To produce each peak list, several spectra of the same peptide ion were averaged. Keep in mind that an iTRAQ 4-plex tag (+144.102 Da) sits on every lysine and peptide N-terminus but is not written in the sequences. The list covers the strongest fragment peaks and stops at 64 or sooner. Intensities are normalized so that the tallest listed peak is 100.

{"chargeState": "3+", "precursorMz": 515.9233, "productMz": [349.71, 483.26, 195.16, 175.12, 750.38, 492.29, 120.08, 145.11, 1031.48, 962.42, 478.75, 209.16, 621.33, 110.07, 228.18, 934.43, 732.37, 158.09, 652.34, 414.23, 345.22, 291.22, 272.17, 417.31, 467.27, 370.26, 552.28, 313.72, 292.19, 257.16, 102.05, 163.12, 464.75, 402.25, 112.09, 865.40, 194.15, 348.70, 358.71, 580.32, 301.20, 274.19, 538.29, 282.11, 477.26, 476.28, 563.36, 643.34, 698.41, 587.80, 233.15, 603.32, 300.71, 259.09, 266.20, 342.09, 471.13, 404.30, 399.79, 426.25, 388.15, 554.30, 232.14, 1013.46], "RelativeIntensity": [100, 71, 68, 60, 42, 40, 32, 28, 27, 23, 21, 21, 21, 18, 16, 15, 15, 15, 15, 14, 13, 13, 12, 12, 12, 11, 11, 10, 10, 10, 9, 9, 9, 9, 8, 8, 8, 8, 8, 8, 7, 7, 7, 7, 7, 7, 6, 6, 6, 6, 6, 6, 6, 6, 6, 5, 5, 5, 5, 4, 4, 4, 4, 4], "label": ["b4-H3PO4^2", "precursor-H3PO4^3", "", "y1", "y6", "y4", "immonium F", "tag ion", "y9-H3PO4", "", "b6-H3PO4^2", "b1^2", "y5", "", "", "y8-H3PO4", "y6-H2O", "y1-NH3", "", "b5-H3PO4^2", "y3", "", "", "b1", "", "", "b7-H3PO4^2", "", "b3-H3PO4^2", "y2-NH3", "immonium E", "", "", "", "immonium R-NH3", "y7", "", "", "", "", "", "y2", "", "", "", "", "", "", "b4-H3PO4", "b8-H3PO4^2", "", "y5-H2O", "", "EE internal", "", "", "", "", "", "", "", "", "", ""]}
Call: KPS[Phospho]DEEFAVR
Confidence in the match: confident
PTMs: phosphorylation on S3 | Intensity explained: 64% | Bond coverage: 8 of 9

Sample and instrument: Sampled organism(s): Mus musculus. Fragmentation method: HCD.